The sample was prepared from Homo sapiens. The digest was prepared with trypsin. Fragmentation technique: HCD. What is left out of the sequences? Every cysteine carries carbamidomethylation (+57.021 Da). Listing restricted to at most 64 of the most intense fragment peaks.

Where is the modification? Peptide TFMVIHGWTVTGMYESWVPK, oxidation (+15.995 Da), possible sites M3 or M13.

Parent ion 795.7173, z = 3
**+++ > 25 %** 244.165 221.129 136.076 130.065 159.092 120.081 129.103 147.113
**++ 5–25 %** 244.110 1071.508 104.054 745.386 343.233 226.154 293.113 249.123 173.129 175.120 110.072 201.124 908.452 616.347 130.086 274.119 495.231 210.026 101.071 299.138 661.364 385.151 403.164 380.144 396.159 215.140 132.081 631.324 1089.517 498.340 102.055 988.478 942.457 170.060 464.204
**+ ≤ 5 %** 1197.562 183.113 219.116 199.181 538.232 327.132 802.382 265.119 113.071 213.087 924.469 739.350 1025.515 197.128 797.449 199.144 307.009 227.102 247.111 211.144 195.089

What is seen for b3+ at 396.159, b4+ at 495.231 and b9+ at 1089.517 fits M3 and does not fit M13. The modification resides on M3; written in full, TFM(+15.99)VIHGWTVTGMYESWVPK.

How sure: 99%
Marked peaks:
* 102.06 = E immonium
* 104.05 = M immonium
* 110.07 = H immonium
* 120.08 = F immonium
* 129.10 = y1-H2O+
* 130.09 = y1-NH3+
* 136.08 = Y immonium
* 147.11 = y1+
* 159.09 = W immonium
* 173.13 = int(TV-CO)
* 183.11 = int(TV-H2O)
* 195.09 = int(HG)
* 197.13 = int(VP)
* 201.12 = int(TV)
* 219.12 = int(M(+15.99)V-CO)
* 221.13 = a2+
* 226.15 = y2-H2O+
* 244.11 = int(GW)
* 244.17 = y2+
* 247.11 = int(M(+15.99)V)
* 249.12 = b2+
* 265.12 = int(YE-CO)
* 274.12 = int(SW)
* 293.11 = int(YE)
* 343.23 = y3+
* 380.14 = int(YES)
* 385.15 = int(ESW-H2O)
* 396.16 = b3+
* 403.16 = int(ESW)
* 495.23 = b4+
* 616.35 = y5+
* 739.35 = b13++
* 745.39 = y6+
* 802.38 = b7+
* 908.45 = y7+
* 924.47 = b8-CH4SO+
* 988.48 = b8+
* 1025.52 = b9-CH4SO+
* 1089.52 = b9+
* 1197.56 = y10+